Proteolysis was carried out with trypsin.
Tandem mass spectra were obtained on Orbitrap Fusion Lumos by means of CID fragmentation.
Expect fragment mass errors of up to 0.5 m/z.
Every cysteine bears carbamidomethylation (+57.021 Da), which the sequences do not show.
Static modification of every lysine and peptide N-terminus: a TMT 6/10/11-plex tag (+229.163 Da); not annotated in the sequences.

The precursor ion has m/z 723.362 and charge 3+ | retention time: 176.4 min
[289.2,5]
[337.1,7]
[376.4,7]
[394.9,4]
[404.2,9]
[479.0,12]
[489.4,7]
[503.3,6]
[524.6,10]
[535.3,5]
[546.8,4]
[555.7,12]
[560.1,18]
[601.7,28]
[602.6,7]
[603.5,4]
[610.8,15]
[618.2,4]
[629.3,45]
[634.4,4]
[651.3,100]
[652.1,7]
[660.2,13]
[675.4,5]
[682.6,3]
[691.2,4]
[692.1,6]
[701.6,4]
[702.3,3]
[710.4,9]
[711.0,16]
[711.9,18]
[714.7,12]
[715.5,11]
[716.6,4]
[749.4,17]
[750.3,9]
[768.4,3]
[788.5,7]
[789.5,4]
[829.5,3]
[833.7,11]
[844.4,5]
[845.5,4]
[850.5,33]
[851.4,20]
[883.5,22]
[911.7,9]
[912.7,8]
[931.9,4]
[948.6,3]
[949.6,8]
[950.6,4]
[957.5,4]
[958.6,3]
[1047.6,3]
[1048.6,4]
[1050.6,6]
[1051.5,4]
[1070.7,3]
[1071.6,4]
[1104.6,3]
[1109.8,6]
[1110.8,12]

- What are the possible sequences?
  NPSFICVATVTDMVDNR
Posterior probability: 0.99

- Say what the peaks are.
  - 289.2: y2+
- 404.2: y3+
- 503.3: y4+
- 524.6: b7++
- 560.1: b8++
- 610.8: y11++ or b9++
- 634.4: y5+
- 651.3: b10-H2O++
- 660.2: b10++
- 675.4: b4+
- 710.4: b11++
- 749.4: y6+
- 750.3: y6+ isotope
- 788.5: b5+
- 789.5: b5+ isotope
- 833.7: b13++
- 850.5: y7+
- 851.4: y7+ isotope
- 948.6: b6+
- 949.6: y8+
- 950.6: y8+ isotope
- 1047.6: b7+
- 1050.6: y9+
- 1051.5: y9+ isotope